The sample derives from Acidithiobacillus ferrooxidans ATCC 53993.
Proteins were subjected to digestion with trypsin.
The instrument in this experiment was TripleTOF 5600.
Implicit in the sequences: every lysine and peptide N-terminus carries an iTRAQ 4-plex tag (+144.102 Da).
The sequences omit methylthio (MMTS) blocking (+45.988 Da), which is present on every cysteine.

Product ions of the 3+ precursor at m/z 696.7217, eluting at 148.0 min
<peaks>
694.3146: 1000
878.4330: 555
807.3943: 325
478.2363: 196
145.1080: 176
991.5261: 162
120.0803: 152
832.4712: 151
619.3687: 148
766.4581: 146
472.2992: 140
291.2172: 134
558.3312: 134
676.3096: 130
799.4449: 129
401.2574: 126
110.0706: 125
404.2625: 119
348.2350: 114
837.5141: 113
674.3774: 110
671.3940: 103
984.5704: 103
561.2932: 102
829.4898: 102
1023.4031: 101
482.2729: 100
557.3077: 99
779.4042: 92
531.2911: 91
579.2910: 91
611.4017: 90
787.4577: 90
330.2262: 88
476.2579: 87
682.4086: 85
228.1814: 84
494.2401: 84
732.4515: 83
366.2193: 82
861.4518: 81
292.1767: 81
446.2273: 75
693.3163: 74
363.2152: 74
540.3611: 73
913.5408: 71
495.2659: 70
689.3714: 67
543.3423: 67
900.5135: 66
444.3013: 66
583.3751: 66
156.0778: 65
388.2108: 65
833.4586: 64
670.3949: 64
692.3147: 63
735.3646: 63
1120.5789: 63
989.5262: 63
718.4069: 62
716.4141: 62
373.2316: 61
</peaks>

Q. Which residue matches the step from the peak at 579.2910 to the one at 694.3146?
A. The peaks are 115.0236 apart, matching aspartate (D) with residue mass 115.0269.

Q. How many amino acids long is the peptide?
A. Its length is 17 residues.

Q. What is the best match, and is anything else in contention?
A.
  FADTDIALLFAAGKPLH (confidence 0.99)

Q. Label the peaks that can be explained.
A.
- 110.0706: H immonium
- 120.0803: F immonium
- 145.1080: cleaved tag
- 156.0778: y1
- 292.1767: b1
- 330.2262: int(GK)
- 363.2152: b2
- 366.2193: y3
- 472.2992: int(AAGK)
- 478.2363: b3
- 540.3611: int(GKPL)
- 579.2910: b4
- 676.3096: b5-H2O
- 694.3146: b5
- 766.4581: y6
- 779.4042: a6
- 807.3943: b6
- 837.5141: y7
- 878.4330: b7
- 984.5704: y8
- 991.5261: b8